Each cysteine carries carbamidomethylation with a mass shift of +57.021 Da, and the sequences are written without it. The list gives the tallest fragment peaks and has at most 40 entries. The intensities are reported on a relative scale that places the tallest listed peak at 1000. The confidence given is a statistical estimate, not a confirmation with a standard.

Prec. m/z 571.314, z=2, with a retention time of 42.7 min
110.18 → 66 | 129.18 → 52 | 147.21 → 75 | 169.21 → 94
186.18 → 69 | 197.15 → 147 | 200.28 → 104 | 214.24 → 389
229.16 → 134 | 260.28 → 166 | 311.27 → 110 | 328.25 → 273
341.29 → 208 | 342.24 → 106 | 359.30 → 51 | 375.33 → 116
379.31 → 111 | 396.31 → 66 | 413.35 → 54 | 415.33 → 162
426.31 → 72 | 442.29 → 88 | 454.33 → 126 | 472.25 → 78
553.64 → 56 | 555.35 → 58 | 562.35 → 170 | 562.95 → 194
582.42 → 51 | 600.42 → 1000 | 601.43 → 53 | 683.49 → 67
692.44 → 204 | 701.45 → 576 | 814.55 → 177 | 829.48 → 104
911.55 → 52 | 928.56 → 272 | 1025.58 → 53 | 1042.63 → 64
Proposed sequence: VNNLTPQDLK
P(correct): 0.99
PTMs: none; Matched intensity: 66%; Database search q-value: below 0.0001; Residues whose order the peaks leave open: P6-Q7
Ion assignments:
y1-H2O: 129.18
y1: 147.21
a2: 186.18
b2-NH3: 197.15
b2: 214.24
y2: 260.28
b3-NH3: 311.27
b3: 328.25
y3: 375.33
a4: 413.35
prec-H2O++: 562.35
y5-H2O: 582.42
y5: 600.42
y5 M+1: 601.43
y6-H2O: 683.49
y6: 701.45
y7: 814.55
y8-NH3: 911.55
y8: 928.56
y9-NH3: 1025.58
y9: 1042.63

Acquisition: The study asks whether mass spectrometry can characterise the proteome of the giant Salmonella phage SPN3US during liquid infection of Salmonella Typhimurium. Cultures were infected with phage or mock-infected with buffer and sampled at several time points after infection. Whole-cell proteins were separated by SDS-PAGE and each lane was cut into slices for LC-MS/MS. Sample conditions: organism: Salmonella enterica serovar Typhimurium; material: cells; medium: M9CA medium with glucose. Digestion of the proteins employed trypsin. Run on Orbitrap Fusion Lumos. Fragment tolerance: 0.5 m/z.